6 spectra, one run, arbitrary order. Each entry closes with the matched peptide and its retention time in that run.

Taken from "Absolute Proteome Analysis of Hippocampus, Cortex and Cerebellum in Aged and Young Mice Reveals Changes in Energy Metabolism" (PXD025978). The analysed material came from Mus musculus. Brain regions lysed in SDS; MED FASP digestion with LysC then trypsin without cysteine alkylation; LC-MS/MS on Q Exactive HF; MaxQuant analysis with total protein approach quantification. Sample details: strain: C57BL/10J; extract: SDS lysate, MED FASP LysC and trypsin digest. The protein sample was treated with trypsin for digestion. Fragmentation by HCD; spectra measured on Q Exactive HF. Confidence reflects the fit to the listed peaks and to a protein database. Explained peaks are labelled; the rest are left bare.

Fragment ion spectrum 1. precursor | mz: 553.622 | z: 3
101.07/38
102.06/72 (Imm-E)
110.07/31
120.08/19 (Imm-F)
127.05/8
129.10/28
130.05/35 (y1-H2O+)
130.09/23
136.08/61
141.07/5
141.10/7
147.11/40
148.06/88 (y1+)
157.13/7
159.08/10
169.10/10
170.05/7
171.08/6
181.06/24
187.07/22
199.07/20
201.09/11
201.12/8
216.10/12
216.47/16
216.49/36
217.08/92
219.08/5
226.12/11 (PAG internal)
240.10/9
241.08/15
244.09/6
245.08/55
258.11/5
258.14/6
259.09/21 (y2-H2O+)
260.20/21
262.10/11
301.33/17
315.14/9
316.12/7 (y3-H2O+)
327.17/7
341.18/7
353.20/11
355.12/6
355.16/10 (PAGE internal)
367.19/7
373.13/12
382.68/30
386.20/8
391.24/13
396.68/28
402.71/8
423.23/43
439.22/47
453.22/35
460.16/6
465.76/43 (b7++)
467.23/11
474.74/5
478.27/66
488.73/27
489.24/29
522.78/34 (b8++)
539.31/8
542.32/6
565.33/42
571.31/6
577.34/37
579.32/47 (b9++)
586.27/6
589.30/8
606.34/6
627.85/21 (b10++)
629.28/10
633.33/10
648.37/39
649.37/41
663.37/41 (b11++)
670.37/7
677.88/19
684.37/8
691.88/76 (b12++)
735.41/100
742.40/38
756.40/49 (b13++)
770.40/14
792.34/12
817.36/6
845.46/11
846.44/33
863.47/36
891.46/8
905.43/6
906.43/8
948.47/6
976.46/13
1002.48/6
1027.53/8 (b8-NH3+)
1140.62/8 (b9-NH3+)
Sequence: FIRRIEDNLPAGEE
ID confidence: very high, 99%
Recorded at 53.4 min

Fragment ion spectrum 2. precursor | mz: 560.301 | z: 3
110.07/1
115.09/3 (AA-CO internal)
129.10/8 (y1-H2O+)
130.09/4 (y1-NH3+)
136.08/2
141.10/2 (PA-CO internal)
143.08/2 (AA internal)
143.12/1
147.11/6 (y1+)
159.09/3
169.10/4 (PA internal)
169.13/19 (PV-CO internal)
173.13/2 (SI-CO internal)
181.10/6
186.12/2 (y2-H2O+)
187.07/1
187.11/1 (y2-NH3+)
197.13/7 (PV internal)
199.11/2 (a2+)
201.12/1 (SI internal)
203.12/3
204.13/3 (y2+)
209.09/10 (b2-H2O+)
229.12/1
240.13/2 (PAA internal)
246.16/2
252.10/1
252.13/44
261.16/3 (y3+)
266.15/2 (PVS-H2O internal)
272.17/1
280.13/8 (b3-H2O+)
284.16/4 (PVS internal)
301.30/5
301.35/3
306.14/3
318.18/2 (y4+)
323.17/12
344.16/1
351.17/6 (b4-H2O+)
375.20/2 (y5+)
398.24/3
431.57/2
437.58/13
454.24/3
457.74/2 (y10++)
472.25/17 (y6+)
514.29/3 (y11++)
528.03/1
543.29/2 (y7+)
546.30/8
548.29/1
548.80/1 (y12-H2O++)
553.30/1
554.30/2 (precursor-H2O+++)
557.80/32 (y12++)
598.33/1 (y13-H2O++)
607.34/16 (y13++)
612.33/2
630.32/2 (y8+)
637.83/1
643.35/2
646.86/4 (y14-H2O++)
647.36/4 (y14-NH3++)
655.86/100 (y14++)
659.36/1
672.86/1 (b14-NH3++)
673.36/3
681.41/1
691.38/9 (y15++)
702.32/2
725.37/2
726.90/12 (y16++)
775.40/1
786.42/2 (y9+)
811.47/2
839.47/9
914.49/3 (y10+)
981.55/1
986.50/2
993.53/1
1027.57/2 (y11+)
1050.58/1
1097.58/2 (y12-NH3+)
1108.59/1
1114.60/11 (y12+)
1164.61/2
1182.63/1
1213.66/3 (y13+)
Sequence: EPAAPVSIQRSAPGGGGK
ID confidence: very high, 99%
Recorded at 39.5 min

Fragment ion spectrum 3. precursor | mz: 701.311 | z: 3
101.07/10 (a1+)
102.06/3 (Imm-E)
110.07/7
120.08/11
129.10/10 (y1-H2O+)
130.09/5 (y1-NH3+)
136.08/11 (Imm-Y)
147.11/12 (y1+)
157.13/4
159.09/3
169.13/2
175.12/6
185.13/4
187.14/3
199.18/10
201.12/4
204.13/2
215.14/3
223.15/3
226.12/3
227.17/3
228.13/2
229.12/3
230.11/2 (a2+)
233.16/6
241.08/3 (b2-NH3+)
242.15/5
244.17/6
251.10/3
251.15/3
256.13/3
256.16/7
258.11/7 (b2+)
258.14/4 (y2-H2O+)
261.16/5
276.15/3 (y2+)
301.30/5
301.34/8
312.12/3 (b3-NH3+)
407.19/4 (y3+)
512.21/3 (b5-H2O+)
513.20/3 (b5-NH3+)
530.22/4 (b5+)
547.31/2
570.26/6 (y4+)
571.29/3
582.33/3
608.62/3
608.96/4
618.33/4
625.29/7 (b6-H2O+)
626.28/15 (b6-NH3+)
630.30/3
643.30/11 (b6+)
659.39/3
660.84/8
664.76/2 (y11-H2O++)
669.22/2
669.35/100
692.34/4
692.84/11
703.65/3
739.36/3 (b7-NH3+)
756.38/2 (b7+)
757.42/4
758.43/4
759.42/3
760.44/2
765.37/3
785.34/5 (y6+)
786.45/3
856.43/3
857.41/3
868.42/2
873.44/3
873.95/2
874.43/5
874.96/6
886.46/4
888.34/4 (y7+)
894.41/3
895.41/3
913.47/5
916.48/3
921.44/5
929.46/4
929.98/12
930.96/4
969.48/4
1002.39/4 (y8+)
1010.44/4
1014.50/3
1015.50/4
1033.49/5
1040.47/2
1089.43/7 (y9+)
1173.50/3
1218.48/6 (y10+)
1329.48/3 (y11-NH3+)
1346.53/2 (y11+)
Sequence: QEASNLLQESNCSQYMEK
ID confidence: very high, 99%
Recorded at 68.3 min

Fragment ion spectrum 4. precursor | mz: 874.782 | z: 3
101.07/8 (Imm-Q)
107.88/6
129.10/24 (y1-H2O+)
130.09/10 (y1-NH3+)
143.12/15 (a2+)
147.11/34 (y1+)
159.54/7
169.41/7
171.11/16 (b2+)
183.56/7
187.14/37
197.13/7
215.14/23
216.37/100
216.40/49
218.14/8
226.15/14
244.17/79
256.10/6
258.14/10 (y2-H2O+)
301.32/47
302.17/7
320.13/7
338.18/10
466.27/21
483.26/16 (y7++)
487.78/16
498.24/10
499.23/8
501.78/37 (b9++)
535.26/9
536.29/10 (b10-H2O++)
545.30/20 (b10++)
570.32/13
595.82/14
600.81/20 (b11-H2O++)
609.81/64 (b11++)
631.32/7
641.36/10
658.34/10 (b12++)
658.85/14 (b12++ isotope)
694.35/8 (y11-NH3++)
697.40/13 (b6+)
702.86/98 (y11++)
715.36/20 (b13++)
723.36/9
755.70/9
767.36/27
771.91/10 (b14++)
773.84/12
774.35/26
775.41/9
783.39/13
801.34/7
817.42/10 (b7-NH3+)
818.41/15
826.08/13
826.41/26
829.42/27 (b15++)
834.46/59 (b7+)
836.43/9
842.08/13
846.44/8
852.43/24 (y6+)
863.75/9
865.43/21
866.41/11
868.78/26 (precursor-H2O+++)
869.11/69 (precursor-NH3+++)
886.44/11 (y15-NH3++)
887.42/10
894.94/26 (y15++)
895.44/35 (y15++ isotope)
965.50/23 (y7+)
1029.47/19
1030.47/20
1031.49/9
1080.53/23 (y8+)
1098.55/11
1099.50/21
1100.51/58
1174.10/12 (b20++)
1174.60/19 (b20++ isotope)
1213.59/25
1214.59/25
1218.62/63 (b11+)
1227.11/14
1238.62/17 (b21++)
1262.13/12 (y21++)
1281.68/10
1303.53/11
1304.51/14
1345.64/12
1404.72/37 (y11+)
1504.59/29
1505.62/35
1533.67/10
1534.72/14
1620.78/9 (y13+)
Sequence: VAEQLRHPASEPNLDLERYQEK
ID confidence: very high, 99%
Likely also present: TLSTMIASDTSGDYRK/2 at m/z 873.42, with 215.14 is b2+, 302.17 is b3+, 466.27 is y3+, 826.41 is y7+, 1099.50 is y10+
Recorded at 51.9 min

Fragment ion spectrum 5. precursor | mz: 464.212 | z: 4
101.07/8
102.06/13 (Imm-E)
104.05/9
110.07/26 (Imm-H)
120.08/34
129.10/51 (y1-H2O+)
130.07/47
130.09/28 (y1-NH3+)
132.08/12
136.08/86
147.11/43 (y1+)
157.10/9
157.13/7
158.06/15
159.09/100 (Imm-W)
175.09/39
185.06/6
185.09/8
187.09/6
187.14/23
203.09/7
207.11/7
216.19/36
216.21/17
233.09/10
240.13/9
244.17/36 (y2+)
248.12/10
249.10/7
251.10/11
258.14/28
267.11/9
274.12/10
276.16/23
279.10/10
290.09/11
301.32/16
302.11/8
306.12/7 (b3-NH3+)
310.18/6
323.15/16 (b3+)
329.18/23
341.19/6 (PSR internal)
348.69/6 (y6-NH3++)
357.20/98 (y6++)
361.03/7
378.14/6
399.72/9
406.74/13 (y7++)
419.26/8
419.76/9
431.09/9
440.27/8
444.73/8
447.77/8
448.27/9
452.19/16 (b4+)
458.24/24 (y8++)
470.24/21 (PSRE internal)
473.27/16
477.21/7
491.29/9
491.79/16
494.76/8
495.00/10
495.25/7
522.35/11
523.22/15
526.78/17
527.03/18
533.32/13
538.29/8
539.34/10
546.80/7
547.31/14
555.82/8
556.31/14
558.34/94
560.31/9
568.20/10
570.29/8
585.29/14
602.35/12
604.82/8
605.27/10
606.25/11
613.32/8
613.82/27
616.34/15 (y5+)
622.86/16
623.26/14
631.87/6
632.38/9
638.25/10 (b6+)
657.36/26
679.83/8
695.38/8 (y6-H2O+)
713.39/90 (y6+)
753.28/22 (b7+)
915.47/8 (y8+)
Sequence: ANHEADDWCVPSREPK
ID confidence: very high, 99%
Recorded at 38.9 min

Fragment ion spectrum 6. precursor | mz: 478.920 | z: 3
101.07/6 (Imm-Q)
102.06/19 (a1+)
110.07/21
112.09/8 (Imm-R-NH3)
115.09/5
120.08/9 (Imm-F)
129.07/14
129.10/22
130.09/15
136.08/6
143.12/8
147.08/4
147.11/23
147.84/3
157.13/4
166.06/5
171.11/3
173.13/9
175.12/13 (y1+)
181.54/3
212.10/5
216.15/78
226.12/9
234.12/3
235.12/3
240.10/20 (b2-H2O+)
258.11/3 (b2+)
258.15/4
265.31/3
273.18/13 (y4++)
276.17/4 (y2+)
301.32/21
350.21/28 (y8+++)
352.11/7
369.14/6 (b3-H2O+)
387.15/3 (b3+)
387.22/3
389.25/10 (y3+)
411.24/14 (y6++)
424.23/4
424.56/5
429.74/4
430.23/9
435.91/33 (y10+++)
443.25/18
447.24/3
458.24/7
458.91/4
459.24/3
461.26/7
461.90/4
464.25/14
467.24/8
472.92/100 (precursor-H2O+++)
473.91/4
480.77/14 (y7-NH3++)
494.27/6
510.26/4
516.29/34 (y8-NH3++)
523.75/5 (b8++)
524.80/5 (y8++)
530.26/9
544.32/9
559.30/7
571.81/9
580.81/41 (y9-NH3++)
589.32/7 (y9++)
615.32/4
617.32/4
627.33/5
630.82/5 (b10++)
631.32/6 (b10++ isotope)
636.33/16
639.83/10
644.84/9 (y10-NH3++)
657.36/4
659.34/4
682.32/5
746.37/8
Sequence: EQEARFERLTR
ID confidence: very high, 99%
Recorded at 28.2 min